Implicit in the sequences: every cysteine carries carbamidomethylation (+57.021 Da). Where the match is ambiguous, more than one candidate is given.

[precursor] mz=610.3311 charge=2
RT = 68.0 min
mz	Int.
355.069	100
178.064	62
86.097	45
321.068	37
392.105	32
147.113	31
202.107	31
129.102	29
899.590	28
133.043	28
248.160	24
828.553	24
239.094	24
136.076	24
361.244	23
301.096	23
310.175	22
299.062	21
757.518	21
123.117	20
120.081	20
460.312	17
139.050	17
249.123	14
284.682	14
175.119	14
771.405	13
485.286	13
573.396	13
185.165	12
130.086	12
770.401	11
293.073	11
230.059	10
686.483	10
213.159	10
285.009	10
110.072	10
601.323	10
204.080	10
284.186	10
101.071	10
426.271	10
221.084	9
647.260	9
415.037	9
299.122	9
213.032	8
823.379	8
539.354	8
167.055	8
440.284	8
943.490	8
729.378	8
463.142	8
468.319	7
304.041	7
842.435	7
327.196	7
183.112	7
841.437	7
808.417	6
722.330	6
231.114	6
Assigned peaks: 86.097: L/I immonium, 321.068: b_2, 392.105: b_3, 147.113: y_1, 129.102: y_1-H2O, 899.590: y_9, 133.043: a_1, 248.160: y_2, 828.553: y_8, 361.244: y_3, 757.518: y_7, 460.312: y_4, 573.396: y_5, 130.086: y_1-NH3, 293.073: a_2, 686.483: y_6, 601.323: prec-H2O 2+, 647.260: b_6, 463.142: b_4
Peptide call: CCAAAIIVLTK
Confidence: 0.99
Precursor mass error: +1.0 ppm; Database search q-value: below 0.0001; Organism: Mus musculus; Observed mass: 1218.648 Da; Stretches of unproven order: none

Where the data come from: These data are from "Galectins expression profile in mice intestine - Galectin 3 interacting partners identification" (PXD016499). The sample was prepared from Mus musculus. Conditions of this sample: strain: C57BL/6; material: jejunum enterocytes. The enzyme used for digestion was trypsin. Precursors were fragmented using HCD.